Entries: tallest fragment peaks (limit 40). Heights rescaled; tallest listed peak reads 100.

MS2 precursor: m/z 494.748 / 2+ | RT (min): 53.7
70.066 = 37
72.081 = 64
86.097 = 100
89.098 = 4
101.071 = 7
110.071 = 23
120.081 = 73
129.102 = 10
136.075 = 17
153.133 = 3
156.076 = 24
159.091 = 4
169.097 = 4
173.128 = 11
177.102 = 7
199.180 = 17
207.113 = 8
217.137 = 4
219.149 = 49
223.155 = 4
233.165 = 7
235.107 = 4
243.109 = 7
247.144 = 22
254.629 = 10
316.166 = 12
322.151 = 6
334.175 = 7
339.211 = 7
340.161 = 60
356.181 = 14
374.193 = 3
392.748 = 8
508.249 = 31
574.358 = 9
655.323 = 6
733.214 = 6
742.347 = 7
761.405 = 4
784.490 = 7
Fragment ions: 156.076 -> y1+ +H, 243.109 -> y2+ +S, 340.161 -> y3+ +P, 508.249 -> y5+ +PA, 254.629 -> y5++, 655.323 -> y6+ +F, 742.347 -> y7+ +S, 247.144 -> b2+ +VF, 334.175 -> b3+ +S, 322.151 -> y3-H2O+, 316.166 -> b3-H2O+, 219.149 -> a2+, 169.097 -> int. PA, 207.113 -> int. FS-CO, 235.107 -> int. FS, 70.066 -> Imm-P, 72.081 -> Imm-V, 110.071 -> Imm-H, 120.081 -> Imm-F
Leading candidate: VFSFPAPSH (prob. 99%)
Molecular formula: C48H65N11O12
Intensity explained: 64%
From protein: Testis-expressed protein 264 (TEX264, Q9Y6I9)
Protein's organism: Homo sapiens
Observed mass: 987.481 Da
Order not shown by the fragments: V1-F2, P5-A6

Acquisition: Material from Homo sapiens was analysed. The sample: strain: HCA2-hTert; material: primary fibroblasts; genotype: ATG7 knockout; treatment: heavy SILAC labeling (13C6 Arg, 13C6 Lys); time: 2 days of labeling; medium: SILAC MEM with 15% dialyzed FBS; setting: confluent quiescent culture. Fragmentation type: HCD.